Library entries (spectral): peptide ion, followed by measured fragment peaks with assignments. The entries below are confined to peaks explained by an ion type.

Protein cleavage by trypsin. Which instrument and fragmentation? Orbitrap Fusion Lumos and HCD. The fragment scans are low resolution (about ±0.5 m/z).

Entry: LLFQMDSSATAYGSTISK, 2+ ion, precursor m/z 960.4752
<pre>
199.15 0.661 <a2>
227.20 0.882 <b2>
234.14 0.308 <y2>
347.33 0.145 <y3>
374.23 0.252 <b3>
448.31 0.127 <y4>
502.30 0.315 <b4>
503.38 0.121 <b4+i>
535.28 0.183 <y5>
592.39 0.664 <y6>
593.36 0.193 <y6+i>
633.38 0.145 <b5>
755.46 0.677 <y7>
826.46 0.522 <y8>
827.39 0.241 <y8+i>
835.50 0.150 <b7>
927.49 0.705 <y9>
928.51 0.344 <y9+i>
998.57 0.449 <y10>
999.51 0.234 <y10+i>
1085.61 0.486 <y11>
1086.61 0.243 <y11+i>
1172.64 0.469 <y12>
1173.65 0.438 <y12+i>
1287.72 0.986 <y13>
1288.67 0.657 <y13+i>
1418.71 1.000 <y14>
1419.72 0.976 <y14+i>
1546.73 0.223 <y15>
1547.82 0.179 <y15+i>
1693.84 0.121 <y16>
</pre>
Certainty: very high

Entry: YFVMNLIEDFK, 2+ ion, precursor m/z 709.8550
<pre>
147.11 0.061 <y1>
283.18 1.000 <a2>
294.20 0.148 <y2>
311.20 0.815 <b2>
409.29 0.097 <y3>
410.22 0.249 <b3>
411.23 0.057 <b3+i>
520.26 0.069 <y4-18>
521.40 0.029 <y4-18+i>
538.30 0.181 <y4>
539.37 0.074 <y4+i>
637.33 0.023 <b5-18>
638.40 0.060 <b5-17>
651.38 0.194 <y5>
652.38 0.097 <y5+i>
764.44 0.103 <y6>
765.43 0.049 <y6+i>
861.45 0.030 <y7-17>
862.47 0.020 <y7-17+i>
878.53 0.331 <y7>
879.57 0.184 <y7+i>
991.58 0.025 <y8-18>
1009.56 0.555 <y8>
1108.60 0.642 <y9>
1109.64 0.544 <y9+i>
1255.76 0.095 <y10>
1256.70 0.087 <y10+i>
</pre>
Certainty: very high

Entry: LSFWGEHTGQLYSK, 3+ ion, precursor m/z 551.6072
<pre>
147.10 0.075 <y1>
159.14 0.156 <imm. W>
173.18 0.337 <a2>
201.14 0.281 <b2>
216.20 0.045 <y2-18>
234.17 0.208 <y2>
330.24 0.093 <b3-18>
397.28 0.123 <y3>
429.26 0.032 <b7^2>
467.38 0.094 <y8^2>
506.32 0.041 <a4>
510.37 0.055 <y4>
560.42 0.326 <y10^2>
653.40 0.474 <y11^2>
695.40 0.118 <y6>
696.39 0.043 <y6+i>
718.08 0.119 <y12-18^2>
727.08 0.876 <y12^2>
761.55 0.159 <y13-18^2>
770.60 1.000 <y13^2>
796.45 0.156 <y7>
797.47 0.057 <y7+i>
933.53 0.107 <y8>
934.51 0.062 <y8+i>
1119.62 0.224 <y10>
1120.62 0.109 <y10+i>
1143.60 0.034 <b10>
</pre>
Certainty: very high

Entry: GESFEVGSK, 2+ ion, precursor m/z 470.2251
<pre>
147.09 0.119 <y1>
159.09 0.644 <a2>
187.12 0.441 <b2>
217.16 0.071 <y2-17>
234.16 0.110 <y2>
256.12 0.084 <b3-18>
274.21 0.106 <b3 or y3-17>
291.19 0.316 <y3>
390.29 0.364 <y4>
391.35 0.133 <y4+i>
461.39 0.321 <precursor-18^2>
519.37 0.299 <y5>
520.38 0.120 <y5+i>
666.40 0.273 <y6>
667.37 0.117 <y6+i>
753.39 1.000 <y7>
754.42 0.384 <y7+i>
</pre>
Certainty: very high